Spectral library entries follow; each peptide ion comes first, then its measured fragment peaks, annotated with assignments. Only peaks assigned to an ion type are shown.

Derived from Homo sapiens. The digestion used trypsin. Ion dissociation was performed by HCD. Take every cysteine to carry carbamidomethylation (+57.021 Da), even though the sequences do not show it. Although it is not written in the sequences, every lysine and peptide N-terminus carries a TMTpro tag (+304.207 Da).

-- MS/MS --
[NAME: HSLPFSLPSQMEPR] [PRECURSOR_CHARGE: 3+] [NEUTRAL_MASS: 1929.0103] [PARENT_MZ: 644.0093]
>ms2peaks
110.07 10 [imm H]
112.09 2 [imm R-NH3]
120.08 9 [imm F]
157.10 4 [int(PS-CO)]
158.09 2 [y1-NH3+]
175.12 9 [y1+]
185.09 3 [int(PS)]
216.10 2 [int(SQ)]
217.13 27 [int(PF-CO)]
221.64 12 [b1++]
235.11 3 [int(FS)]
245.13 14 [int(PF)]
255.14 8 [y2-NH3+]
256.15 15 [b2-H2O++]
265.16 18 [b2++]
272.17 36 [y2+]
295.14 5 [int(PSQ-H2O)]
305.22 9 [intact tag]
312.69 9 [b3-H2O++]
313.15 7 [int(PSQ)]
314.15 38 [int(PFS-H2O)]
321.70 11 [b3++]
332.16 17 [int(PFS)]
370.23 4 [b4++]
401.21 2 [y3+]
414.28 6 [a1+]
422.70 5 [y7++]
442.27 22 [b1+]
443.76 2 [b5++]
444.19 3 [int(PSQM)]
478.27 8 [b6-H2O++]
487.27 2 [b6++]
501.31 5 [a2+]
511.30 16 [b2-H2O+]
529.31 42 [b2+]
532.25 4 [y4+]
573.23 7 [int(PSQME)]
614.40 16 [a3+]
624.38 21 [b3-H2O+]
642.39 61 [b3+]
660.31 6 [y5+]
747.34 20 [y6+]
826.39 4 [y7-H2O+]
827.37 4 [y7-NH3+]
844.40 100 [y7+]
955.53 5 [b6-H2O+]
957.48 8 [y8+]
973.54 2 [b6+]
1044.51 24 [y9+]
1191.58 9 [y10+]
1288.63 13 [y11+]
How sure: near certain, 99%

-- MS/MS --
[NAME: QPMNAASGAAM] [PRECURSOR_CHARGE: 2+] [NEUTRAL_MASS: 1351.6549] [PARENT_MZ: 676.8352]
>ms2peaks
150.06 20 [y1+]
198.09 6 [int(ASG-H2O)]
200.10 3 [int(GAA)]
212.10 4 [int(AAS-H2O)]
216.10 14 [int(ASG)]
221.10 14 [y2+]
230.11 1 [int(AAS)]
257.12 2 [int(NAA)]
287.13 7 [int(AASG)]
305.21 5 [intact tag]
331.14 1 [y4-H2O+]
343.14 27 [int(PMN)]
405.28 7 [a1+]
414.18 6 [int(PMNA)]
433.27 100 [b1+]
530.33 2 [b2+]
633.37 4 [a3+]
644.34 2 [b3-NH3+]
661.37 34 [b3+]
747.42 3 [a4+]
775.41 30 [b4+]
818.45 3 [a5+]
846.45 19 [b5+]
889.49 2 [a6+]
900.46 1 [b6-NH3+]
917.48 6 [b6+]
1004.52 1 [b7+]
1043.52 1 [b8-H2O+]
1061.54 2 [b8+]
1132.57 2 [b9+]
How sure: near certain, 99%

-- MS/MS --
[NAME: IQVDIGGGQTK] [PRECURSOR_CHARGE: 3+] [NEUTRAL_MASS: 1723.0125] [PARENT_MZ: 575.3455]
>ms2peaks
115.05 9 [int(GG)]
171.11 1 [int(IG)]
172.07 4 [int(GGG)]
186.09 10 [int(GQ)]
201.12 5 [int(DI-CO)]
215.10 8 [int(VD)]
226.16 1 [y1++]
228.13 2 [int(QV)]
229.12 1 [int(DI)]
243.11 3 [int(GGQ)]
267.68 2 [y2-H2O++]
276.69 2 [y2++]
286.14 1 [int(DIG)]
300.13 3 [int(GGGQ)]
305.22 9 [intact tag]
331.71 6 [y3-H2O++]
332.21 2 [y3-NH3++]
343.16 2 [int(QVD)]
360.22 2 [y4-H2O++]
360.72 2 [y4-NH3++]
388.73 2 [y5-H2O++]
390.31 7 [a1+]
417.24 2 [y6-H2O++]
418.30 37 [b1+]
451.32 44 [y1+]
518.36 2 [a2+]
534.36 3 [y2-H2O+]
546.36 49 [b2+]
552.37 44 [y2+]
617.43 3 [a3+]
628.40 2 [b3-NH3+]
645.43 13 [b3+]
662.42 1 [y3-H2O+]
663.40 5 [y3-NH3+]
680.43 4 [y3+]
719.44 1 [y4-H2O+]
720.42 2 [y4-NH3+]
737.45 5 [y4+]
743.43 2 [b4-NH3+]
760.45 100 [b4+]
776.46 2 [y5-H2O+]
777.45 2 [y5-NH3+]
794.47 5 [y5+]
833.48 4 [y6-H2O+]
834.47 4 [y6-NH3+]
845.54 2 [a5+]
851.49 13 [y6+]
873.54 9 [b5+]
930.56 7 [b6+]
987.58 3 [b7+]
1044.60 3 [b8+]
How sure: near certain, 99%

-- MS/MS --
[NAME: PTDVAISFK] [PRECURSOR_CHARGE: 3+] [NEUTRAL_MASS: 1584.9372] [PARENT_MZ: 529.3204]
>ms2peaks
120.08 50 [imm F]
157.13 5 [int(AI-CO)]
173.13 3 [int(IS-CO)]
183.11 3 [int(IS-H2O)]
185.13 2 [int(AI)]
201.12 4 [int(IS)]
207.11 13 [int(SF-CO)]
235.11 2 [int(SF)]
254.15 2 [int(AIS-H2O)]
272.16 2 [int(AIS)]
299.70 4 [y2++]
305.21 8 [intact tag]
451.32 61 [y1+]
485.31 2 [b2-H2O+]
503.32 4 [b2+]
598.39 24 [y2+]
600.33 2 [b3-H2O+]
618.34 100 [b3+]
667.41 2 [y3-H2O+]
685.42 40 [y3+]
689.42 5 [a4+]
717.41 46 [b4+]
760.45 4 [a5+]
788.45 52 [b5+]
798.50 4 [y4+]
869.54 1 [y5+]
901.53 1 [b6+]
970.55 3 [b7-H2O+]
How sure: near certain, 99%

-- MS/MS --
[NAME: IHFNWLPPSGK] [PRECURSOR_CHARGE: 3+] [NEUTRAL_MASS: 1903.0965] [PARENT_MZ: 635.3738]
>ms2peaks
110.07 22 [imm H]
120.08 32 [imm F]
157.10 5 [int(PS-CO)]
159.09 24 [imm W]
167.12 2 [int(PP-CO)]
185.09 5 [int(PS)]
195.11 4 [int(PP)]
234.12 2 [int(FN-CO)]
262.12 4 [int(FN)]
273.13 5 [int(NW-CO)]
278.18 34 [b2++]
282.14 2 [int(PPS)]
285.13 3 [int(HF)]
301.13 2 [int(NW)]
305.21 10 [intact tag]
346.72 34 [y4++]
351.72 24 [b3++]
390.30 8 [a1+]
395.24 59 [y5++]
399.18 3 [int(HFN)]
399.73 2 [b4-H2O++]
408.74 100 [b4++]
418.30 35 [b1+]
451.32 24 [y1+]
492.77 2 [b5-H2O++]
493.27 4 [b5-NH3++]
501.78 16 [b5++]
508.34 21 [y2+]
527.36 6 [a2+]
549.81 3 [b6-NH3++]
555.36 46 [b2+]
577.36 3 [y3-H2O+]
585.25 2 [int(HFNW)]
595.37 38 [y3+]
674.43 7 [a3+]
692.43 62 [y4+]
702.43 15 [b3+]
771.47 3 [y5-H2O+]
788.47 6 [a4+]
789.48 87 [y5+]
816.47 30 [b4+]
902.56 2 [y6+]
974.55 11 [a5+]
1002.55 12 [b5+]
1087.64 2 [a6+]
1115.63 5 [b6+]
How sure: near certain, 99%